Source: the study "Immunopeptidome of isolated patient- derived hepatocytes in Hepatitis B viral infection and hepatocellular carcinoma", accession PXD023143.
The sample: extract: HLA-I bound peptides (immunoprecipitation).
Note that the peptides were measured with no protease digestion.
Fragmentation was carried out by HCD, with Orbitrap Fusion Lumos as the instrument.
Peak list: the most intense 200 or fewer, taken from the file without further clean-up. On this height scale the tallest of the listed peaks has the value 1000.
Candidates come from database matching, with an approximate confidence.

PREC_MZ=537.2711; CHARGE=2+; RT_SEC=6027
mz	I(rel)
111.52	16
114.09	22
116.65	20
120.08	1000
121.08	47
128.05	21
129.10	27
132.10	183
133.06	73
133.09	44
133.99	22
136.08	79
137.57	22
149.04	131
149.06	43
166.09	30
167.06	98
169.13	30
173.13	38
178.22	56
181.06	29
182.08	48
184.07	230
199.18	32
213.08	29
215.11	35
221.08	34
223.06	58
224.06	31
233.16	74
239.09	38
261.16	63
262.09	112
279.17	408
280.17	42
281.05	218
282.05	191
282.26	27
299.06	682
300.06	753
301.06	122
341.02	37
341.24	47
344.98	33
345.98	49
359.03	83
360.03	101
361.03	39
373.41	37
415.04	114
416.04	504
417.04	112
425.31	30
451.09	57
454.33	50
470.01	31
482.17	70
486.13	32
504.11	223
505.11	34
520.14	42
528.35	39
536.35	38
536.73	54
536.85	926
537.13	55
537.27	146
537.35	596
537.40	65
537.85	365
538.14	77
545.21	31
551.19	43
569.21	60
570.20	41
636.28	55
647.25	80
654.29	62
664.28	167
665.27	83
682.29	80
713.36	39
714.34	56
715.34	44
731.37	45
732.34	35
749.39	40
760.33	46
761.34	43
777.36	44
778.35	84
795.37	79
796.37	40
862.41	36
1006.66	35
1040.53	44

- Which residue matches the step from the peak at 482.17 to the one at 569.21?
  They sit 87.04 apart, and that matches serine (S) (residue mass 87.03).

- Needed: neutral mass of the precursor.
  Using (m/z − 1.00728) × 2, the mass is 1072.528 Da.

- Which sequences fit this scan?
  * NM(ox)YGSILFL (confidence 99%)

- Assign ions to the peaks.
  y1-H2O = 114.09 | imm(F) = 120.08 | imm(F) isotope = 121.08 | y1 = 132.10 | imm(Y) = 136.08 | y2-H2O = 261.16 | b2 = 262.09 | y2 = 279.17 | y2 isotope = 280.17 | b4 = 482.17 | p++ = 537.27 | b5-H2O = 551.19 | b5 = 569.21 | b5 isotope = 570.20 | a6 = 654.29 | b6-H2O = 664.28 | b6-NH3 = 665.27 | b6 = 682.29 | b7-CH4SO = 731.37 | b7-H2O = 777.36 | b7-NH3 = 778.35 | b7 = 795.37 | b7 isotope = 796.37

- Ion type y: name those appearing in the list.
  y1 and y2.

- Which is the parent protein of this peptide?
  Lysophosphatidic acid receptor 6 (LPAR6, P43657), residues 99 to 107.

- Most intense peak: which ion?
  m/z 120.08 represents imm(F), namely the immonium ion of phenylalanine.

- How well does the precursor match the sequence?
  Theory gives m/z 537.2704; the error is then +1.2 ppm.